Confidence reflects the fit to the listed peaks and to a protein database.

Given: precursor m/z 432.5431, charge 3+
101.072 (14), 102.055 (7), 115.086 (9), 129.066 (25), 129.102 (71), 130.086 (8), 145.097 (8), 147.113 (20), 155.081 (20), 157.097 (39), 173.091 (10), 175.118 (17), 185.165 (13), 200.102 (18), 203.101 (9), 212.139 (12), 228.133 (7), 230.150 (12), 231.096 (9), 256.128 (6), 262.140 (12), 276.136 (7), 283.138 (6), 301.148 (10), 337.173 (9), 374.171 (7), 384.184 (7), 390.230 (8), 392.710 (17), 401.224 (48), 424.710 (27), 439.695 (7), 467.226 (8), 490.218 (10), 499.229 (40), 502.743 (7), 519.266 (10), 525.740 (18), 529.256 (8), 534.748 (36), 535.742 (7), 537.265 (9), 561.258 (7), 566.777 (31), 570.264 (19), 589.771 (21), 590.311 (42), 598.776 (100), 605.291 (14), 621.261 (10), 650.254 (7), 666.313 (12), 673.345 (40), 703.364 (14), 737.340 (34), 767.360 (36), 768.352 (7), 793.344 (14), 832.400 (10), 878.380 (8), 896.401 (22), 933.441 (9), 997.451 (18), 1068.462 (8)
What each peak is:
| m/z | ion |
|---|---|
| 147.113 | y1+ |
| 262.140 | y2+ |
| 390.230 | y3+ |
| 537.265 | y4+ |
| 666.313 | y5+ |
| 767.360 | y6+ |
| 384.184 | y6++ |
| 896.401 | y7+ |
| 997.451 | y8+ |
| 499.229 | y8++ |
| 534.748 | y9++ |
| 570.264 | y10++ |
| 598.776 | y11++ |
| 157.097 | b2+ |
| 228.133 | b3+ |
| 529.256 | b6+ |
| 130.086 | y1-NH3+ |
| 703.364 | y6-CH4SO+ |
| 832.400 | y7-CH4SO+ |
| 439.695 | y7-H2O++ |
| 467.226 | y8-CH4SO++ |
| 525.740 | y9-H2O++ |
| 561.258 | y10-H2O++ |
| 566.777 | y11-CH4SO++ |
| 589.771 | y11-H2O++ |
| 129.102 | a2+ |
| 101.072 | int. GA-CO |
| 129.066 | int. GA |
| 145.097 | int. AT-CO |
| 155.081 | int. AT-H2O |
| 173.091 | int. AT |
| 200.102 | int. GAA |
| 203.101 | int. TE-CO |
| 231.096 | int. TE |
| 276.136 | int. M[+15.9949]K |
| 301.148 | int. GAAT |
| 102.055 | imm(E) |
Putative peptide: VGAATETEM[+15.9949]KDK (0.99)
Explained intensity: 64%; Bonds covered: 11 of 11; Order not shown by the fragments: none

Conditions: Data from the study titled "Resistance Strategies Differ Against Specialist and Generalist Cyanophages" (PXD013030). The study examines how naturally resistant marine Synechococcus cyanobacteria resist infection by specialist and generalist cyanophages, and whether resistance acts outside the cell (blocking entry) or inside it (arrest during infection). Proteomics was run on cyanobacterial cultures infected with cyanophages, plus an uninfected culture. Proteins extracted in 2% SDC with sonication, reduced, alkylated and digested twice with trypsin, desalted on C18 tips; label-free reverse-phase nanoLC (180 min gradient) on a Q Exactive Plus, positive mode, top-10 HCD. Conditions of this sample: organism: Synechococcus; treatment: uninfected. Digestion protease: trypsin. Peptides were fragmented with HCD.